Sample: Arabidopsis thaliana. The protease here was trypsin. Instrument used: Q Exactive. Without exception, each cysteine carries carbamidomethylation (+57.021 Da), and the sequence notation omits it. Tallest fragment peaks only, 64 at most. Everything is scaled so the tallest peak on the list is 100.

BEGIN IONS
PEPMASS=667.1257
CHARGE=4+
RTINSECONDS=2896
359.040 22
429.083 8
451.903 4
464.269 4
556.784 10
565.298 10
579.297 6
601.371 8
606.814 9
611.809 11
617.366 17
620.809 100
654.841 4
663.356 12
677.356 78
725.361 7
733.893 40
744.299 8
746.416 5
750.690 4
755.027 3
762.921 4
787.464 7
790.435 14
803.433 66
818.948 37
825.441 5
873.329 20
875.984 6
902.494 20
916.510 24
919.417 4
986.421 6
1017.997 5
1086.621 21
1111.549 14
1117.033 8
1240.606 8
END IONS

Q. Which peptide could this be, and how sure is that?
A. RLGHN[Deamidated]FVGTEQILLGLIGEGTGIAAK
ID confidence: 95%
Other possibilities: none

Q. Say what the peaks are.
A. 617.366 -> y7+; 746.416 -> y8+ +E; 803.433 -> y9+ +G; 916.510 -> y10+ +I; 1086.621 -> y12+ +GL; 464.269 -> b4+; 579.297 -> b5+ +N[Deamidated]; 825.441 -> b7+ +FV; 556.784 -> b10++ +GTE; 1240.606 -> b11+ +Q; 620.809 -> b11++; 677.356 -> b12++ +I; 451.903 -> b12+++; 733.893 -> b13++ +L; 790.435 -> b14++ +L; 818.948 -> b15++ +G; 611.809 -> b11-H2O++

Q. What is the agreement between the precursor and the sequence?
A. The theoretical value, m/z 667.1223, yields a relative error of +5.2 ppm.

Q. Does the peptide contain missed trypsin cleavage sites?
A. Uncut after R1; total 1.

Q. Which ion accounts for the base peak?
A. m/z 620.809 is labelled b11++, which refers to the first 11 residues (RLGHNFVGTEQ), charge 2+.

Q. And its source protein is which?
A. Chaperone protein ClpC1, chloroplastic (CLPC1, Q9FI56), residues 115 to 140 (shared; other genes: 4).